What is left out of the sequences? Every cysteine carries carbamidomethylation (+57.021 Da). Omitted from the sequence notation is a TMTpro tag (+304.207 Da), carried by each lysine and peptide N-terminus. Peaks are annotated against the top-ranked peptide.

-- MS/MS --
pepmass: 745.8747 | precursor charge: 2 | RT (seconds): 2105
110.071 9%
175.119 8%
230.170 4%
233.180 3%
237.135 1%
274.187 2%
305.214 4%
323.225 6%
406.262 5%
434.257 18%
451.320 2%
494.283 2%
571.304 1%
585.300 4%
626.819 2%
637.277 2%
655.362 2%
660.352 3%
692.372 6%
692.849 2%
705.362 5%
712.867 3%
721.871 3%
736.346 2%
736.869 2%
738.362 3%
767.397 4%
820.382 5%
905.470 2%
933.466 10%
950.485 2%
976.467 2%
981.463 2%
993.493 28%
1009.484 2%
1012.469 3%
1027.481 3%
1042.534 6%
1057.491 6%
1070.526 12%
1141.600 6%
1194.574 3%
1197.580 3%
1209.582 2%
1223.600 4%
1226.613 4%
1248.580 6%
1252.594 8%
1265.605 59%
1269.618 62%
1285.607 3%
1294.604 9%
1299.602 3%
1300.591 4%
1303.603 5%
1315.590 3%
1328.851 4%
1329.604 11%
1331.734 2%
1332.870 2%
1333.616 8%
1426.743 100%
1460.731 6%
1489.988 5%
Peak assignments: y_1 at 175.119 | y_8 at 1057.491 | b_1 at 434.257 | b_3 at 660.352 | b_4 at 820.382 | b_5 at 933.466 | b_6 at 1070.526 | b_7^2 at 585.300 | y_4-CH4SO at 494.283 | y_6-CH4SO at 767.397 | y_8-CH4SO at 993.493 | a_1 at 406.262 | a_5 at 905.470 | a_6 at 1042.534 | p-H2O^2 at 736.869 | Imm-H at 110.071 | tag ion at 305.214
Interpretation: EPECIHVM[Oxidation]R
Chance of being right: 0.99
Elemental formula: C56[13C]7H104N16[15N]2O19S2
Calculated mass: 1489.7342 Da
Backbone bonds with an ion: 7 of 8
Neutral mass: 1489.735 Da

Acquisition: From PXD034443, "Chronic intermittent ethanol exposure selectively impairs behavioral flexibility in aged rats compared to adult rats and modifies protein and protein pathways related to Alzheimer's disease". The sample is from Rattus norvegicus. Recorded for this sample: material: hippocampus; time: aged (70 weeks old at start); tmt mix: ethanol gavage and water gavage rats; fraction: 14. Protein digestion was performed with trypsin. The mass spectrometer used for acquisition was Q Exactive HF.